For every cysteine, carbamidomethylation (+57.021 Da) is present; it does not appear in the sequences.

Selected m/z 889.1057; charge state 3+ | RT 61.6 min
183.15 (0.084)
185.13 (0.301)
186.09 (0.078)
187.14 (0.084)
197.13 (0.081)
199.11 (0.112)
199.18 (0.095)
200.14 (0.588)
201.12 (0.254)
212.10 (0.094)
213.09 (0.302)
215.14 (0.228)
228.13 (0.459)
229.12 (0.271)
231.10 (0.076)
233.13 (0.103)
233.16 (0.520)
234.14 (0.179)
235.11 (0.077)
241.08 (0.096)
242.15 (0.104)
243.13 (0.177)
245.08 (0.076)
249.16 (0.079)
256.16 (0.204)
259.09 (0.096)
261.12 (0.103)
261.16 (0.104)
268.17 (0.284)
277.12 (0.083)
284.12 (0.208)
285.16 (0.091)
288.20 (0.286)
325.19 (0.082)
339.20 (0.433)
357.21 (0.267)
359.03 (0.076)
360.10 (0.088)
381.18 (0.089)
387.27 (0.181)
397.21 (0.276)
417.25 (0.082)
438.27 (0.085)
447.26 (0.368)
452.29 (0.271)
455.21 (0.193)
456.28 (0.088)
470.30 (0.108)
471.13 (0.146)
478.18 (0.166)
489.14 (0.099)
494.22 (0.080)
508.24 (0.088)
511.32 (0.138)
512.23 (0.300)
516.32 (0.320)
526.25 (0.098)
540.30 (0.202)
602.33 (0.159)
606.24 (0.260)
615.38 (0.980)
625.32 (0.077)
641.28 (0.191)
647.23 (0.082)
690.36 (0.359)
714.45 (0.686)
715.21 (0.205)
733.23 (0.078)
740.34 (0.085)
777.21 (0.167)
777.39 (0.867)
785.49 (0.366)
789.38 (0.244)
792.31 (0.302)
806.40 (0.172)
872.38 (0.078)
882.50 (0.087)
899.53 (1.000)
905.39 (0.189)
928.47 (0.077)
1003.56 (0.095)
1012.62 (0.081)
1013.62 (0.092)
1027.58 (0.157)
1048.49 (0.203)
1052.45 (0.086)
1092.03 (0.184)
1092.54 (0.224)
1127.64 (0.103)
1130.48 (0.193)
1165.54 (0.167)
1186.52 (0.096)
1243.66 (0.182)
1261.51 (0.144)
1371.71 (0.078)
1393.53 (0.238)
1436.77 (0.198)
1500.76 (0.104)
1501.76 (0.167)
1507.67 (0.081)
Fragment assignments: 288.20 [y2+]; 387.27 [y3+]; 516.32 [y4+]; 615.38 [y5+]; 714.45 [y6+]; 785.49 [y7+]; 899.53 [y8+]; 1012.62 [y9+]; 1127.64 [y10+]; 1371.71 [y12+]; 1500.76 [y13+]; 261.16 [b2+]; 1165.54 [b9+]; 882.50 [y8-NH3+]; 233.16 [a2+]; 285.16 [NAV internal]; 360.10 [EDD internal]; 478.18 [PYGC internal]; 489.14 [EEDD internal]; 606.24 [PYGCQ internal]; 792.31 [PYGCQW internal]; 1013.62 [y9+ 13C]; 1501.76 [y13+ 13C]
ID: FIPYGCQWIEEDDINAVVEVLR
Estimated confidence: 0.99
Other candidates: none found
Theoretical neutral mass: 2664.2894 Da | Precursor error: +2.2 ppm | Explained intensity: 32% | Bonds covered: 12 of 21 | Taxon: Acetivibrio thermocellus | Residues the ladder does not order: F1-I2, P3-I9, E11-D12, L21-R22

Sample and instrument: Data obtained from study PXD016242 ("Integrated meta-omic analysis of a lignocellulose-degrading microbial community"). Recorded for this sample: organism: SEM1b microbial consortium (Ruminiclostridium thermocellum, Coprothermobacter proteolyticus, Methanothermobacter thermautotrophicus and others); material: cells from culture; medium: spruce cellulose medium; time: 13 h. Digest: trypsin. How were the spectra acquired? On Q Exactive, using HCD.